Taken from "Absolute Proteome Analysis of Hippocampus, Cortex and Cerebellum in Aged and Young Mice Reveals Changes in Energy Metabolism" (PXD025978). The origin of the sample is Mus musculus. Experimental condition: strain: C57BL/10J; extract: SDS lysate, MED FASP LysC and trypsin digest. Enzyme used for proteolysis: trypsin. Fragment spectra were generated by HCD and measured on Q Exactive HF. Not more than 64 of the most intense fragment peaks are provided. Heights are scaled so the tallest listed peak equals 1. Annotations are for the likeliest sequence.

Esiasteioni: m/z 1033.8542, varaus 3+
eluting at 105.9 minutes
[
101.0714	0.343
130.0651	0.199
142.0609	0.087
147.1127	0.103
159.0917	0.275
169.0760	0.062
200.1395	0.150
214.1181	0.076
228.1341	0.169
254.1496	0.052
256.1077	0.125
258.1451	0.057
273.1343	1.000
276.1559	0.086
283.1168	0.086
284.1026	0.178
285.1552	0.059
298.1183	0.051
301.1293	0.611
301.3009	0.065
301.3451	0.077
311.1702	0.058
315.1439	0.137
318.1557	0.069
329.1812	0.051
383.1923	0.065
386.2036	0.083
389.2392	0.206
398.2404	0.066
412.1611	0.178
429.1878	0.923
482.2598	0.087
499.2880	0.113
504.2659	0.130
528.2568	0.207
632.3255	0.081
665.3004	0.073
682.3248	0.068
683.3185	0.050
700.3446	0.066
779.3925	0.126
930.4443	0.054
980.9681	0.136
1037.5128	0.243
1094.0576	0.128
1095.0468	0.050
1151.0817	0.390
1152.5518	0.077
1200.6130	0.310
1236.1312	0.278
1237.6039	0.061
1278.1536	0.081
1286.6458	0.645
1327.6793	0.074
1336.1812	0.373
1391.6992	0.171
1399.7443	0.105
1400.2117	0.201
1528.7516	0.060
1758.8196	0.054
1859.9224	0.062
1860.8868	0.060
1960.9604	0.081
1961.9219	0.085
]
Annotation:
y_1 +K 147.1127
y_2 +E 276.1559
y_3 +L 389.2392
y_4 +D 504.2659
y_5 +Q 632.3255
y_6 +F 779.3925
y_12 1528.7516
y_14 +TE 1758.8196
y_15++ +T 930.4443
y_16++ +T 980.9681
y_17++ +L 1037.5128
y_18++ +I 1094.0576
y_19++ +N 1151.0817
y_20++ +V 1200.6130
y_21++ +A 1236.1312
y_22++ +T 1286.6458
y_23++ +V 1336.1812
y_24++ +Q 1400.2117
b_2 +NW 301.1293
b_3 +Q 429.1878
b_4 +V 528.2568
b_6 +TA 700.3446
y_2-H2O 258.1451
y_22-NH3++ 1278.1536
y_23-NH3++ 1327.6793
y_24-NH3++ 1391.6992
b_2-H2O 283.1168
b_2-NH3 284.1026
b_3-NH3 412.1611
b_6-H2O 682.3248
b_6-NH3 683.3185
a_2 273.1343
QV-CO internal 200.1395
VN internal 214.1181
QV internal 228.1341
AVN internal 285.1552
QVT-H2O internal 311.1702
WQ internal 315.1439
QVT internal 329.1812
TAVN internal 386.2036
AVNI internal 398.2404
Q immonium 101.0714
W immonium 159.0917
What it could be:
1. NWQVTAVNILTTTEEGYRMLFQDLEK, 0.99
Modified residues: none
Monoisotopic mass: 3098.5383 Da
Explained intensity: 84%
Bond coverage: 18 of 25
Source protein: Glutamate receptor 1 (Gria1, P23818)
Residues: 169-194
Protein's organism: Mus musculus
Neutral mass: 3098.541 Da